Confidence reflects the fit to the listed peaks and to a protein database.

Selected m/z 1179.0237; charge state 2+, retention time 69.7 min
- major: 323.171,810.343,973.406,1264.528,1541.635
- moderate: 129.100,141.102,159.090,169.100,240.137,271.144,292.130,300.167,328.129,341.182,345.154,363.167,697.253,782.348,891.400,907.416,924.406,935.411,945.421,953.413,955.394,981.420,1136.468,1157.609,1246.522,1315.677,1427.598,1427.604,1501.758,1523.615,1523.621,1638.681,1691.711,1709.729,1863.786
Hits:
  EEDWHLYYQYNPAATIWGT (prob. 0.99)
Modifications: none
Theoretical neutral mass: 2356.0437 Da
Matched intensity: 60%
Neutral mass: 2356.033 Da
Stretches of unproven order: E1-H5, A14-I16, W17-T19
Peaks accounted for: 159.090: W immonium, 292.130: internal YQ, 341.182: internal PAAT, 345.154: y3-18, 363.167: y3, 697.253: b5, 782.348: a6, 810.343: b6, 955.394: b7-18, 973.406: b7, 1136.468: b8, 1246.522: b9-18, 1264.528: b9, 1427.598: b10, 1523.621: b11-18, 1541.635: b11, 1638.681: b12, 1691.711: b13-18, 1709.729: b13, 1863.786: b15-18

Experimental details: Proteolytic enzyme: trypsin.